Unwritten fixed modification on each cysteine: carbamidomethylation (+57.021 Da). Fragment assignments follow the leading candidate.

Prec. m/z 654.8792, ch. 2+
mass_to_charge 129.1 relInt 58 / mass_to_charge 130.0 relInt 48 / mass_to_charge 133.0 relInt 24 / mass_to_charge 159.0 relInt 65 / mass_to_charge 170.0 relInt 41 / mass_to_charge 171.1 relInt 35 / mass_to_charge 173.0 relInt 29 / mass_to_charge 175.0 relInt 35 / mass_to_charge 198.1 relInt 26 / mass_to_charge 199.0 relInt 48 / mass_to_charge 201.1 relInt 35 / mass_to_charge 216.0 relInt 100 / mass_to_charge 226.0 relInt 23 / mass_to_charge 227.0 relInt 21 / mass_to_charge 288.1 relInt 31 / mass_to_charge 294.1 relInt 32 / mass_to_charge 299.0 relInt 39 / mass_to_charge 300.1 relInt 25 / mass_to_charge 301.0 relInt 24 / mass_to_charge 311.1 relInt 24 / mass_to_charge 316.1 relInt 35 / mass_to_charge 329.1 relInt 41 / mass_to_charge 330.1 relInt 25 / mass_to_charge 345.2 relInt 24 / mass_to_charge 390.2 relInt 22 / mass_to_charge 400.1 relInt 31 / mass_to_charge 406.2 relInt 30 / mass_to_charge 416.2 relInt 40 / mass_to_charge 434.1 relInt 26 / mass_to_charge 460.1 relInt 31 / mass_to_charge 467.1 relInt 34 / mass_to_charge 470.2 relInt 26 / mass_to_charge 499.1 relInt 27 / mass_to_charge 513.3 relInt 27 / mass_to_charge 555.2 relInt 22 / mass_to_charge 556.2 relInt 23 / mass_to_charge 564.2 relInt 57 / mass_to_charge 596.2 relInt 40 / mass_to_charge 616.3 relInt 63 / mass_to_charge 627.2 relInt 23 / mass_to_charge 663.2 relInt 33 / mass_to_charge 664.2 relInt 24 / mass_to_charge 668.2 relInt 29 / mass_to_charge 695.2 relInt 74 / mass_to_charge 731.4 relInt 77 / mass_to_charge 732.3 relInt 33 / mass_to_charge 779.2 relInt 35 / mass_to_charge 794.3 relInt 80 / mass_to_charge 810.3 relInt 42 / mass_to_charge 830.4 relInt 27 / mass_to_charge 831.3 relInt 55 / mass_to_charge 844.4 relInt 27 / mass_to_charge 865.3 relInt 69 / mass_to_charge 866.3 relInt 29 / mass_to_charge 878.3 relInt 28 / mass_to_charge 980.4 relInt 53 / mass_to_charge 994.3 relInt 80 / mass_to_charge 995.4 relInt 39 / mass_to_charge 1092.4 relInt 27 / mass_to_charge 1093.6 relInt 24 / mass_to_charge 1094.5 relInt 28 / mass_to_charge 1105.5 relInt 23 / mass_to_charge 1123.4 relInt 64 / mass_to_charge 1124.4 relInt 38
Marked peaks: y4 (406.2), y6 +GT (564.2), y7 +V (663.2), y8 +F (810.3), y10 +GL (980.4), y11 +I (1093.6), b2 +SK (216.0), b3 +I (329.1), b5 +GL (499.1), b11 (1105.5), y1-H2O (129.1), b2-H2O (198.1), b2-NH3 (199.0), b3-H2O (311.1)
Match: SKIGLFVGTTTGK
Confidence: firm, 99%
Share of listed intensity explained: 24% | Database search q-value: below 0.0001 | Source protein: Flavodoxin (fld, O52659) | Order not fixed by the main ion series: S1-K2, G4-L5, G8-T9, G12-K13

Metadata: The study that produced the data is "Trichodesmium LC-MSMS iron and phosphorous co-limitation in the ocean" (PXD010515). Taxonomy: Trichodesmium erythraeum IMS101. Recorded for this sample: strain: IMS101. The peptides come from proteins digested with trypsin. Mass spectrometer: Orbitrap Fusion. Fragment masses are of low resolution, good to about 0.5 m/z.